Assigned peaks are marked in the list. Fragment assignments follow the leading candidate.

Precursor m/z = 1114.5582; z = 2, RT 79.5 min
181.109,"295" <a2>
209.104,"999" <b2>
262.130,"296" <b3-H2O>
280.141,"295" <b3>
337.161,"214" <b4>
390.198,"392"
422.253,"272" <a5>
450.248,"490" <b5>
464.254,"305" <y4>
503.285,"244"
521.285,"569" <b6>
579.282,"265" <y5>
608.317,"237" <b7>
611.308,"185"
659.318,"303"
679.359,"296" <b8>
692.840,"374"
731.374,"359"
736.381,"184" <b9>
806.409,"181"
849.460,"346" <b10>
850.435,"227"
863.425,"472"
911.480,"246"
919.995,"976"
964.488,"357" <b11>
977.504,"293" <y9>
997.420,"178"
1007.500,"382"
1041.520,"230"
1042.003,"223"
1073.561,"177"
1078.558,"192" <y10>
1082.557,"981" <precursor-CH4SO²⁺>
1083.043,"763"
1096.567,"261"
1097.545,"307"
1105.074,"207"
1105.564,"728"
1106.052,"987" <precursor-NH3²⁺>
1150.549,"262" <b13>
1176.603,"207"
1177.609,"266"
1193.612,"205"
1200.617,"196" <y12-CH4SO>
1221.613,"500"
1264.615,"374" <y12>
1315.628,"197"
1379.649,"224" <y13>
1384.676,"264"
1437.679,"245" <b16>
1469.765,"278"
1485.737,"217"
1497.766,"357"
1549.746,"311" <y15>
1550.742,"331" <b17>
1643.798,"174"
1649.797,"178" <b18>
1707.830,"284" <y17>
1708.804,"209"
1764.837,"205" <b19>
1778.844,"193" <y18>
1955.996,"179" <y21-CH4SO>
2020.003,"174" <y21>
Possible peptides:
* HAAGLASAGIDGETGEIVDM[+15.9949]AVK (very likely, 90%)
Mods: oxidation on M20
Calculated monoisotopic mass: 2227.0791 Da
Matched intensity: 52%
Cleavages seen: 16 of 22
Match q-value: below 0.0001
Taxon: Bombyx mori
Residues whose order the peaks leave open: H1-A2, G12-E13, G15-E16, M20-K23

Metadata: Species of origin: Bombyx mori. Experimental condition: material: whole animal; time: pupa, day 3 post-pupation; stage: pupa. enzyme=trypsin. Spectra were recorded on Orbitrap Exploris 480 using HCD fragmentation.